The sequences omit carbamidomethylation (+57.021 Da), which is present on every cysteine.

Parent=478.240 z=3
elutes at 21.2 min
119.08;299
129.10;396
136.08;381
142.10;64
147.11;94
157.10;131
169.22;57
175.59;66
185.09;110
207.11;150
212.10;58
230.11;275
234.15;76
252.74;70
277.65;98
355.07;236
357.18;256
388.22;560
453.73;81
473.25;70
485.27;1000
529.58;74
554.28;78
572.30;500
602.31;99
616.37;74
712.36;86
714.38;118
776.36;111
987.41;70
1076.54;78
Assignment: TQKGELGM[+15.9949]SPPGSK
Confidence: fairly high
Next best: none
Modified residues: oxidation on M8; Formula: C59H101N17O22S; Bond coverage: 8 of 13; Source protein: Chromobox protein homolog 2 (CBX2, Q14781); Location: 294-307; Organism: Homo sapiens; Observed mass: 1431.698 Da
Fragment assignments:
119.08;299 none
129.10;396 y1-H2O
136.08;381 none
142.10;64 none
147.11;94 y1
157.10;131 internal SP-CO
169.22;57 none
175.59;66 none
185.09;110 internal SP
207.11;150 none
212.10;58 b2-H2O
230.11;275 b2
234.15;76 y2
252.74;70 none
277.65;98 y6-H2O++
355.07;236 none
357.18;256 internal GELG
388.22;560 y4
453.73;81 none
473.25;70 none
485.27;1000 y5
529.58;74 none
554.28;78 none
572.30;500 y6
602.31;99 y12++
616.37;74 none
712.36;86 none
714.38;118 b7
776.36;111 y8
987.41;70 none
1076.54;78 none

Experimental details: Sample source (organism): Homo sapiens. Experimental condition: strain: K562; genotype: expressing GFP-RING1B; treatment: vehicle (DMSO); extract: GFP-Trap pull-down. Digestion was done with trypsin. Setup: Q Exactive, HCD.